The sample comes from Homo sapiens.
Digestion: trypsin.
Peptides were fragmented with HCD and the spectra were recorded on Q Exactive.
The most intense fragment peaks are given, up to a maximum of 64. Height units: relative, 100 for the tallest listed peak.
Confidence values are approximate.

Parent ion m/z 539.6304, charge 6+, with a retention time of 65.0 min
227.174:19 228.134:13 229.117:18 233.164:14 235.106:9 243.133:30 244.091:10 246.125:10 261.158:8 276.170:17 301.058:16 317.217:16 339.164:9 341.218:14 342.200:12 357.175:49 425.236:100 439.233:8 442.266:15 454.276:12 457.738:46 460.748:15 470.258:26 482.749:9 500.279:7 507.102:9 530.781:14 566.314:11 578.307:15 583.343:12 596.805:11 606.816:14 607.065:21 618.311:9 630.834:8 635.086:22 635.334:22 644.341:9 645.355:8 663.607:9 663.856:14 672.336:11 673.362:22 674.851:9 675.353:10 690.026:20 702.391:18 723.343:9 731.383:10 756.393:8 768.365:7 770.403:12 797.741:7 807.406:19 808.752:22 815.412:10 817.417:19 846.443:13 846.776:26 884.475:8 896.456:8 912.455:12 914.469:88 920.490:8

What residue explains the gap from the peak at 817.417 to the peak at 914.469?
With a residue mass of 97.053, proline (P) matches the gap of 97.052.

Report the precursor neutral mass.
The calculation (m/z − 1.00728) × 6 returns 3231.739 Da.

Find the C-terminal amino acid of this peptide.
It is lysine (K).

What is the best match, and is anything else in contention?
- LENLLLLDLQHNRLSDGVFKPDTFHGLK	very strong, 99%

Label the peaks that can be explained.
y8 = 914.469 | b3 = 357.175 | y8 2+ = 457.738 | b2 = 243.133 | y22 3+ 13C = 846.776 | b4 = 470.258 | y12 2+ = 673.362 | y21 3+ = 808.752 | y18 3+ = 690.026 | y7 = 817.417 | LL internal = 227.174 | y6 = 702.391 | LD internal = 229.117 | FK internal = 276.170 | y3 = 317.217 | a4 = 442.266 | NLL internal = 341.218 | y22 3+ = 846.443 | NL internal = 228.134 | LLD internal = 342.200 | y20 3+ = 770.403 | y4 = 454.276 | b5 = 583.343 | b5-NH3 = 566.314 | EN internal = 244.091 | y17 3+ = 644.341 | b3-H2O = 339.164 | y8-H2O = 896.456

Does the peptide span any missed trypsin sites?
The number of missed sites is 1: after R13.